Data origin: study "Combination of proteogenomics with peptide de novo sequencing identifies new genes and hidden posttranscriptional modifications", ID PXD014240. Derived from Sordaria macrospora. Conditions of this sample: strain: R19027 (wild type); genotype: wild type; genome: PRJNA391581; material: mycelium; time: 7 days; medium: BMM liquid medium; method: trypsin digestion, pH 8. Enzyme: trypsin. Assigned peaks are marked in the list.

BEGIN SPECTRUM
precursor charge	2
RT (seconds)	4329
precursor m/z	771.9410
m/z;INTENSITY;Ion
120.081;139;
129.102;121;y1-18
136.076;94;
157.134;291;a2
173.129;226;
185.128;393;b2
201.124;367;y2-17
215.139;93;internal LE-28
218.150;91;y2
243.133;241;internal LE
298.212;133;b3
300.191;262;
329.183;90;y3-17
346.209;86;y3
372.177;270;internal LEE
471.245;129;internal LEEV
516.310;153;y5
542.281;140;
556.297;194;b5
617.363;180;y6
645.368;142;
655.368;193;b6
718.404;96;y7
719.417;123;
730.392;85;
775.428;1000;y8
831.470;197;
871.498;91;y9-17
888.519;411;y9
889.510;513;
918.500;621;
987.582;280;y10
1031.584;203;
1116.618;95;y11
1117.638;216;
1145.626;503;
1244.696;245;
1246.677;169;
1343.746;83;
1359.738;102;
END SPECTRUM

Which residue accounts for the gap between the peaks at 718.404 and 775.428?
gap=57.024; residue=glycine (G); residue mass=57.021

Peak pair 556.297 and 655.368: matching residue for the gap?
The gap comes to 99.071. The residue that fits is valine (V), residue mass 99.068.

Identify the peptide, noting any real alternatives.
AILEEVLGTTGLQAK, near certain, 99%